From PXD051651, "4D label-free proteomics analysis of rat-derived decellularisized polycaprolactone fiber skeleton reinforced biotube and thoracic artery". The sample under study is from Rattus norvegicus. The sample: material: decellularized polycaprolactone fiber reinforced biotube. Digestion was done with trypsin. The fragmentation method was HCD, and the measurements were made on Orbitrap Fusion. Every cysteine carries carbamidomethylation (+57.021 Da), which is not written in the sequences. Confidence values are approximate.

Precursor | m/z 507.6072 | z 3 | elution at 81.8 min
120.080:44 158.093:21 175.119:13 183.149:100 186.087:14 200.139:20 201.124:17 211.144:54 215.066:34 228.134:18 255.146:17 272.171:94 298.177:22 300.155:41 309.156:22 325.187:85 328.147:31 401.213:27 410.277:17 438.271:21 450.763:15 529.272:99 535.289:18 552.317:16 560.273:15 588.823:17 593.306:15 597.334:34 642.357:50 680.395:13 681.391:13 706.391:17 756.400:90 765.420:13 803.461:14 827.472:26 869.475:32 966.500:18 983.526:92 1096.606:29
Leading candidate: [+42.0106]-GDLPLNINIQEPR
Probability correct: 99%
Modified residues: acetylation on the N-terminus
Formula: C66H109N19O22
Matched intensity: 79%
Bond coverage: 11 of 12
Species: Rattus norvegicus
Precursor neutral mass: 1519.800 Da
Order taken from the database: G1-D2
What each peak is: y1 (175.119), y2 (272.171), y3 (401.213), y4 (529.272), y5 (642.357), y6 (756.400), y7 (869.475), y8 (983.526), y9 (1096.606), y10++ (597.334), b2 (215.066), b3 (328.147), b7 (765.420), y1-NH3 (158.093), y2-NH3 (255.146), y8-NH3 (966.500), y10-NH3++ (588.823), a3 (300.155), int(LP-CO) (183.149), int(LN-CO) (200.139), int(LP) (211.144), int(LN) (228.134), int(PLN) (325.187), int(LPLN) (438.271), int(PLNIN) (552.317)